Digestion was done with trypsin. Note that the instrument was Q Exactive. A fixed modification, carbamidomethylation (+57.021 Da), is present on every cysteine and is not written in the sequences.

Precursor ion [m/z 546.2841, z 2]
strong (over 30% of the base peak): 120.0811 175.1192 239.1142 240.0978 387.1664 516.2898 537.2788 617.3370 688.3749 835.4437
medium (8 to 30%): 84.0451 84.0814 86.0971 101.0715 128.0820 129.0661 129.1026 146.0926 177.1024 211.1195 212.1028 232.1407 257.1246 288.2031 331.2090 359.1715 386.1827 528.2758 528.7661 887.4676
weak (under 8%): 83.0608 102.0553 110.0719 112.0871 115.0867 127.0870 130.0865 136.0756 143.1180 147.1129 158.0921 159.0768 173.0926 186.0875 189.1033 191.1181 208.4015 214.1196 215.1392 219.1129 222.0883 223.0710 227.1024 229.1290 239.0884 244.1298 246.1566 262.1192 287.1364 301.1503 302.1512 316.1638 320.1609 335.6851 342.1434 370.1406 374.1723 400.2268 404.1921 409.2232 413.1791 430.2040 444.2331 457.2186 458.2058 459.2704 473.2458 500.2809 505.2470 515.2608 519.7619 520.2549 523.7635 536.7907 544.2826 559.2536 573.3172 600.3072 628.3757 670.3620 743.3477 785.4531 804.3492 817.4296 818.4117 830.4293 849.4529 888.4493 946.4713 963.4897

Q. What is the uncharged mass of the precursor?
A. First m/z − 1.00728, then × 2: 1090.554 Da.

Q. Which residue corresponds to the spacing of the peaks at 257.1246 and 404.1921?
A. Here the gap is 147.0675, a match for phenylalanine (F) with its residue mass of 147.0684.

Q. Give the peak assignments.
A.
y8: 835.44
parent-H2O 2+: 537.28
y6: 617.34
y7: 688.37
imm F: 120.08
y5: 516.29
b2-NH3: 240.10
b3-NH3: 387.17
y1: 175.12
b2-H2O: 239.11
a1: 101.07
imm Q-NH3: 84.05
y2: 232.14
b2: 257.12
y3: 331.21
b3-H2O: 386.18
b4-H2O: 457.22
y4: 459.27
y1-NH3: 158.09
y7-H2O: 670.36
int. AT: 173.09
int. FA-CO: 191.12
y8-H2O 2+: 409.22
int. FA: 219.11
b4-NH3: 458.21
y8-H2O: 817.43
int. TG: 159.08
y9-H2O 2+: 473.25
y7-H2O 2+: 335.69
b5-NH3: 559.25
int. TGQ: 287.14
y6-NH3: 600.31
b3: 404.19
imm R-NH3: 112.09
a2: 229.13
y9-NH3: 946.47
int. FAT: 320.16
y8-NH3: 818.41
int. FAT-H2O: 302.15
int. GQ: 186.09
b7-H2O: 743.35

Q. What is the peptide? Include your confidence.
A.
1. QQFATGQVGR: 0.99

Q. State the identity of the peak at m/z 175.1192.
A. m/z 175.1192 is assigned as y1, that is, the last residue (R), charge 1+.

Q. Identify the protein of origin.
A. Phosphogluconate dehydratase (edd, A0A8I1DQI2, Burkholderia cepacia), residues 198 to 207 (shared; other genes: 2).

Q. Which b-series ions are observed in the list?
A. b2 and b3.